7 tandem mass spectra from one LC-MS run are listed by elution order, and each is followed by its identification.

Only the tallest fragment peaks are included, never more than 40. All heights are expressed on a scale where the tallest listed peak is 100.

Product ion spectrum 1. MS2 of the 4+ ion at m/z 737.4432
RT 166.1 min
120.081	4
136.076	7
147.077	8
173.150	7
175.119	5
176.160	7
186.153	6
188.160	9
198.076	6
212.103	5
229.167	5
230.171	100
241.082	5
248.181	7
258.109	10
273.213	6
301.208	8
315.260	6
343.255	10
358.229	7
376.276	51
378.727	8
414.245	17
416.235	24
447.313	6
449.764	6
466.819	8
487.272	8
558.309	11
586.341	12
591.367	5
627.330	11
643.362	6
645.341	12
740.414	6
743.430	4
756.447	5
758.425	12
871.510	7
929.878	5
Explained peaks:
* 376.276 = y1 +K[TMT6plex]
* 466.819 = y4++ +AQK[TMT6plex]
* 301.208 = b1 +[TMT6plex]-A
* 416.235 = b2 +D
* 487.272 = b3 +A
* 558.309 = b4 +A
* 645.341 = b5 +S
* 758.425 = b6 +L
* 871.510 = b7 +I
* 627.330 = b5-H2O
* 740.414 = b6-H2O
* 273.213 = a1
* 258.109 = int. DAA
* 230.171 = tag ion
Plausible peptides:
1. [TMT6plex]-ADAASLIAQTNK[TMT6plex]ELEAQK[TMT6plex]K[TMT6plex] as its M+1 isotope (confidence 98%)
Modified residues: a TMT 6/10/11-plex tag on the N-terminus, a TMT 6/10/11-plex tag on K12, a TMT 6/10/11-plex tag on K18 and a TMT 6/10/11-plex tag on K19
Bond coverage: 9 of 18
Protein match: ATP synthase subunit b', chloroplastic (atpF2, Q4G3A0)
Position in protein: 117-135
Measured neutral mass: 2945.744 Da (M+1 peak)

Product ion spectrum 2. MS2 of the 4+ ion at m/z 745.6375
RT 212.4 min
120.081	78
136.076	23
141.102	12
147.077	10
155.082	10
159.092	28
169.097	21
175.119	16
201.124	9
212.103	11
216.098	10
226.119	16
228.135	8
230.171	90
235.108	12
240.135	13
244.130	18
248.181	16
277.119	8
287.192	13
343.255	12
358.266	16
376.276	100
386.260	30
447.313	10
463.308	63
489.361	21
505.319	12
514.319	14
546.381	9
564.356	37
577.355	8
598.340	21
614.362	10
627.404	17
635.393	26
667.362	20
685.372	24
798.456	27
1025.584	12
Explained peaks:
* 376.276 = y1 +K[TMT6plex]
* 463.308 = y2 +S
* 564.356 = y3 +T
* 635.393 = y4 +A
* 287.192 = b1 +[TMT6plex]-G
* 386.260 = b2 +V
* 598.340 = b4 +PD
* 685.372 = b5 +S
* 798.456 = b6 +L
* 1025.584 = b8 +LN
* 667.362 = b5-H2O
* 358.266 = a2
* 141.102 = int. PA-CO
* 169.097 = int. PA
* 201.124 = int. SL
* 212.103 = int. NP
* 216.098 = int. SQ
* 228.135 = int. LN
* 240.135 = int. PAA
* 277.119 = int. FE
* 120.081 = immonium F
* 159.092 = immonium W
* 230.171 = tag ion
Plausible peptides:
1. [TMT6plex]-GVPDSLLNPAASWESQADFEATSK[TMT6plex] as its M+1 isotope (confidence 90%)
Modified residues: a TMT 6/10/11-plex tag on the N-terminus and a TMT 6/10/11-plex tag on K24
Bond coverage: 10 of 23
Protein match: phosphoenolpyruvate carboxykinase (ATP) (PEPCK_1, R1EG52)
Position in protein: 510-533
Measured neutral mass: 2978.521 Da (M+1 peak)

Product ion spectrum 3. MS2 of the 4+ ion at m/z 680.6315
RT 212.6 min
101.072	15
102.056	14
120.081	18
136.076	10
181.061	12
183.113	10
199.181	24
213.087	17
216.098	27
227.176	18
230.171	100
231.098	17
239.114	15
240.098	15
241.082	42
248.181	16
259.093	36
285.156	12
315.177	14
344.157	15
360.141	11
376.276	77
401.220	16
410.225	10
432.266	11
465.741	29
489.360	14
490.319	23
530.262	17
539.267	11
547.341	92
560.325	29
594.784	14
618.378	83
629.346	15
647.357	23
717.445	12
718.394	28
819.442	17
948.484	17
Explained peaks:
* 376.276 = y1 +K[TMT6plex]
* 490.319 = y2 +N
* 547.341 = y3 +G
* 618.378 = y4 +A
* 717.445 = y5 +V
* 432.266 = b2 +[TMT6plex]-TT
* 560.325 = b3 +Q
* 647.357 = b4 +S
* 718.394 = b5 +A
* 819.442 = b6 +T
* 948.484 = b7 +E
* 629.346 = b4-H2O
* 199.181 = int. LL-CO
* 213.087 = int. TE-H2O
* 216.098 = int. QS
* 227.176 = int. LL
* 231.098 = int. TE
* 241.082 = int. EE-H2O
* 259.093 = int. EE
* 344.157 = int. SQQ
* 360.141 = int. TEE
* 101.072 = immonium Q
* 102.056 = immonium E
* 230.171 = tag ion
Plausible peptides:
1. [TMT6plex]-TTQSATEEELLLISQQVAGNK[TMT6plex] as its M+1 isotope (confidence 99%)
Modified residues: a TMT 6/10/11-plex tag on the N-terminus and a TMT 6/10/11-plex tag on K21
Bond coverage: 11 of 20
Measured neutral mass: 2718.497 Da (M+1 peak)

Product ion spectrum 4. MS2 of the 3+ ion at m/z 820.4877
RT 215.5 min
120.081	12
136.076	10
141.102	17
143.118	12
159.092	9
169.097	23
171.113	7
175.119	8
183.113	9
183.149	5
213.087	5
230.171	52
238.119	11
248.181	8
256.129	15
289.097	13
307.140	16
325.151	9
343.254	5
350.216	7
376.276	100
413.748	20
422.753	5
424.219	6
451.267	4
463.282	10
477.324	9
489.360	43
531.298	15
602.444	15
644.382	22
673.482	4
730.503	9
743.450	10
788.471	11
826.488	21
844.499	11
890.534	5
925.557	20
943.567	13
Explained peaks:
* 376.276 = y1 +K[TMT6plex]
* 489.360 = y2 +L
* 602.444 = y3 +L
* 673.482 = y4 +A
* 730.503 = y5 +G
* 890.534 = y6 +C[Carbamidomethyl]
* 531.298 = b3 +[TMT6plex]-ETA
* 644.382 = b4 +L
* 743.450 = b5 +V
* 844.499 = b6 +T
* 943.567 = b7 +V
* 826.488 = b6-H2O
* 925.557 = b7-H2O
* 141.102 = int. PA-CO
* 143.118 = int. VA-CO
* 169.097 = int. PA
* 171.113 = int. VA
* 238.119 = int. PAS-H2O
* 256.129 = int. PAS
* 289.097 = int. C[Carbamidomethyl]GA
* 230.171 = tag ion
Plausible peptides:
1. [TMT6plex]-ETALVTVPASSVAIC[Carbamidomethyl]GALLK[TMT6plex] as its M+1 isotope (confidence 99%)
Modified residues: a TMT 6/10/11-plex tag on the N-terminus, carbamidomethylation on C15 and a TMT 6/10/11-plex tag on K20
Bond coverage: 11 of 19
Measured neutral mass: 2458.441 Da (M+1 peak)

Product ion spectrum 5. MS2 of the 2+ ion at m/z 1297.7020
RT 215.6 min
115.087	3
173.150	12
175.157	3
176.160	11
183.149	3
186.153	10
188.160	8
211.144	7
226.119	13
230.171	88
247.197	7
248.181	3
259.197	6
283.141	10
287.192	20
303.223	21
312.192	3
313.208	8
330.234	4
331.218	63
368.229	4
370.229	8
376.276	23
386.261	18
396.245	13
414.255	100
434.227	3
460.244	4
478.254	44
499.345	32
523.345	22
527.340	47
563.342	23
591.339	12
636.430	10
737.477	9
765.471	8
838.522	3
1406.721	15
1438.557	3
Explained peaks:
* 376.276 = y1 +K[TMT6plex]
* 523.345 = y2 +F
* 636.430 = y3 +I
* 765.471 = y4 +E
* 331.218 = b1 +[TMT6plex]-T
* 478.254 = b2 +M[Oxidation]
* 591.339 = b3 +I
* 414.255 = b2-CH4SO
* 460.244 = b2-H2O
* 527.340 = b3-CH4SO
* 737.477 = b5-CH4SO
* 838.522 = b6-CH4SO
* 303.223 = a1
* 563.342 = a3
* 283.141 = int. PQG
* 312.192 = int. PLT
* 230.171 = tag ion
Plausible peptides:
1. [TMT6plex]-TM[Oxidation]IPLTPQGIETEGDEIFK[TMT6plex] as its M+1 isotope (confidence 90%)
Modified residues: a TMT 6/10/11-plex tag on the N-terminus, oxidation on M2 and a TMT 6/10/11-plex tag on K19
Bond coverage: 7 of 18
Protein match: F-ATPase gamma subunit (ATPase, R1DKU4)
Position in protein: 233-251
Measured neutral mass: 2593.389 Da (M+1 peak)

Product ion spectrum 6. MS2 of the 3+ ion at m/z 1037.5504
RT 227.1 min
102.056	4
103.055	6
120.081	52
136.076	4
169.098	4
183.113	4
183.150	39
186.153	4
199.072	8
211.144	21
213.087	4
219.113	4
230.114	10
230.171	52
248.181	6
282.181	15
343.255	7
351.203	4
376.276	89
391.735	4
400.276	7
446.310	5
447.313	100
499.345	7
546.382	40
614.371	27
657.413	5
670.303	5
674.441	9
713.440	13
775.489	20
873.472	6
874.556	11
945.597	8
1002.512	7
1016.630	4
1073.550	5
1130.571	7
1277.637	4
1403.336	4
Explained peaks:
* 376.276 = y1 +K[TMT6plex]
* 447.313 = y2 +A
* 546.382 = y3 +V
* 674.441 = y4 +Q
* 775.489 = y5 +T
* 874.556 = y6 +V
* 945.597 = y7 +A
* 1016.630 = y8 +A
* 343.255 = b1 +[TMT6plex]-L
* 400.276 = b2 +G
* 499.345 = b3 +V
* 614.371 = b4 +D
* 713.440 = b5 +V
* 873.472 = b6 +C[Carbamidomethyl]
* 1002.512 = b7 +E
* 1073.550 = b8 +A
* 1130.571 = b9 +G
* 1277.637 = b10 +F
* 657.413 = y4-NH3
* 183.150 = int. PI-CO
* 211.144 = int. PI
* 219.113 = int. FA
* 230.114 = int. TQ
* 282.181 = int. PIA
* 102.056 = immonium E
* 120.081 = immonium F
* 230.171 = tag ion
Plausible peptides:
1. [TMT6plex]-LGVDVC[Carbamidomethyl]EAGFPIASEGDFAAVTQVAK[TMT6plex] as its M+1 isotope (confidence 99%)
Modified residues: a TMT 6/10/11-plex tag on the N-terminus, carbamidomethylation on C6 and a TMT 6/10/11-plex tag on K26
Bond coverage: 18 of 25
Measured neutral mass: 3109.629 Da (M+1 peak)

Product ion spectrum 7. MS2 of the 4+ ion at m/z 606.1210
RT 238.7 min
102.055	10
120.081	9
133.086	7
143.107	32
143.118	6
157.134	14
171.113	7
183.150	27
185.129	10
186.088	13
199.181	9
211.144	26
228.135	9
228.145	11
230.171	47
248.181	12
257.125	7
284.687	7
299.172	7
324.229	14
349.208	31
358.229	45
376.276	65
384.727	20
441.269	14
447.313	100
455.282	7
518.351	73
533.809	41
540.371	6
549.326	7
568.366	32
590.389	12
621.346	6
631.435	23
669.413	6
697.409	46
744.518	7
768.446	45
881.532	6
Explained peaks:
* 376.276 = y1 +K[TMT6plex]
* 447.313 = y2 +A
* 518.351 = y3 +A
* 631.435 = y4 +L
* 744.518 = y5 +L
* 358.229 = b2 +[TMT6plex]-GA
* 455.282 = b3 +P
* 568.366 = b4 +L
* 697.409 = b5 +E
* 768.446 = b6 +A
* 881.532 = b7 +L
* 669.413 = y11-NH3++
* 540.371 = a4
* 143.118 = int. AV-CO
* 157.134 = int. AL-CO
* 171.113 = int. AV
* 183.150 = int. PL-CO
* 185.129 = int. AL
* 186.088 = int. NA
* 211.144 = int. PL
* 228.135 = int. LN
* 257.125 = int. NAA
* 299.172 = int. ALN
* 324.229 = int. PLL
* 102.055 = immonium E
* 230.171 = tag ion
Plausible peptides:
1. [TMT6plex]-GAPLEALNAAVETPLLLAAK[TMT6plex] as its M+1 isotope (confidence 99%)
Modified residues: a TMT 6/10/11-plex tag on the N-terminus and a TMT 6/10/11-plex tag on K20
Bond coverage: 11 of 19
Measured neutral mass: 2420.455 Da (M+1 peak)

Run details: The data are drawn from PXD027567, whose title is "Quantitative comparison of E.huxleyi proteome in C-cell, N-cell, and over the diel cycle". Organism(s): Emiliania huxleyi. Cells sonicated in SDS buffer, FASP/on-filter tryptic digest, TMT labelling, C18 desalting; nanoLC (EASY-nLC 1000, C18, 4 h gradient) on Q Exactive HF. Digestion of the proteins employed trypsin. Setup: Q Exactive HF, HCD.